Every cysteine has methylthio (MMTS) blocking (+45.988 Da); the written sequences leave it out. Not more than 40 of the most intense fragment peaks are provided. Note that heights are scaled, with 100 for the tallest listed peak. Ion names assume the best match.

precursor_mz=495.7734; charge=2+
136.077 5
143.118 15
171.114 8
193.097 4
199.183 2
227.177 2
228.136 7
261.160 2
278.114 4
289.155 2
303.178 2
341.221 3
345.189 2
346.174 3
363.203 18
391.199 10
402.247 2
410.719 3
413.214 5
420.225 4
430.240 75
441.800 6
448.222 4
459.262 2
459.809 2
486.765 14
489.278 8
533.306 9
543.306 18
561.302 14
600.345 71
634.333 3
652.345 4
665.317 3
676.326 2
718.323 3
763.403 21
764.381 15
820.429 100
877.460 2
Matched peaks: y4 430.240; y5 +I 543.306; y6 +G 600.345; y7 +Y 763.403; y8 +G 820.429; y8++ 410.719; b2 +GI 171.114; b3 +G 228.136; b4 +Y 391.199; b5 +G 448.222; b6 +I 561.302; y4-NH3 413.214; a2 143.118; a4 363.203; a5 420.225; a6 533.306; precursor-H2O++ 486.765; internal-GYG 278.114; Y immonium 136.077
Peptide call: GIGYGIPSAR
ID confidence: 99%
Calculated mass: 989.5294 Da
Bond coverage: 5 of 9
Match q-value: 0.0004
Source protein: 2-oxoisovalerate dehydrogenase subunit alpha (Tb10.70.7550, Q38CH4)
Residues: 265-274
Organism: Trypanosoma brucei
Order not shown by the fragments: G1-I2, P7-R10

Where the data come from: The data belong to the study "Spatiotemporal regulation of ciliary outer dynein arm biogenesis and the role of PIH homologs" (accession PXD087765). The sample under study is from Trypanosoma brucei. Recorded for this sample: genotype: PIH1D1 RNAi knockdown. Proteins were proteolysed with trypsin. What were the spectra measured on? TripleTOF 5600.